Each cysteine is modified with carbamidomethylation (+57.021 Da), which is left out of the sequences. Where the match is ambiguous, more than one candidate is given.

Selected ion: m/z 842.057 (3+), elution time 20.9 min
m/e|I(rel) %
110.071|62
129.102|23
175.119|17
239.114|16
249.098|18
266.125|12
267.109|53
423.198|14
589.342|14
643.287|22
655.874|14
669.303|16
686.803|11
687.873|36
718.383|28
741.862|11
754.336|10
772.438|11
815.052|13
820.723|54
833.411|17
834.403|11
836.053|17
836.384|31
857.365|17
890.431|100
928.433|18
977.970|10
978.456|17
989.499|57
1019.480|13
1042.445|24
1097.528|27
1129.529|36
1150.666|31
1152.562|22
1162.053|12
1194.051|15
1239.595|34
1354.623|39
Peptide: HQ(+0.98)GVM(+15.99)VGMGQKDSYVGDEAQSKR - almost certain, 98%
Mods: deamidation on Q2 and oxidation on M5; Cleavages seen: 16 of 22; Order not fixed by the main ion series: G3-V4, G7-M8, G9-Q10, A19-K22
Identified fragments:
imm(H): 110.071
y1: 175.119
a2: 239.114
b2-H2O: 249.098
b2: 267.109
b4: 423.198
y5: 589.342
b12++: 643.287
b6: 669.303
b13++: 686.803
y6: 718.383
y13++: 741.862
precursor-CH4SO+++: 820.723
y7: 833.411
y15++: 834.403
precursor-H2O+++: 836.053
precursor-NH3+++: 836.384
b8: 857.365
y8: 890.431
y17++: 928.433
y18++: 977.970
y9: 989.499
b10: 1042.445
y21-CH4SO++: 1097.528
y21++: 1129.529
y10: 1152.562
y22-CH4SO++: 1162.053
y22++: 1194.051
y11: 1239.595
y12: 1354.623

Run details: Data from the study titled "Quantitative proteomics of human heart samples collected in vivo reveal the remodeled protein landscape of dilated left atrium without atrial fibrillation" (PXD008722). The sample was obtained from Homo sapiens. Tissue homogenized, TCA precipitated, reduced/alkylated, Lys-C/trypsin in-solution digest, C18 SepPak desalting, high-pH reversed-phase prefractionation into 12 fractions; nano-LC C18 1 h gradient, Q Exactive HF, positive ESI, data-dependent Top12 HCD. Conditions of this sample: material: right atrium biopsy; clinical group: mitral valve regurgitation; fraction: 1. Digestion was done with trypsin. Which fragmentation method? HCD.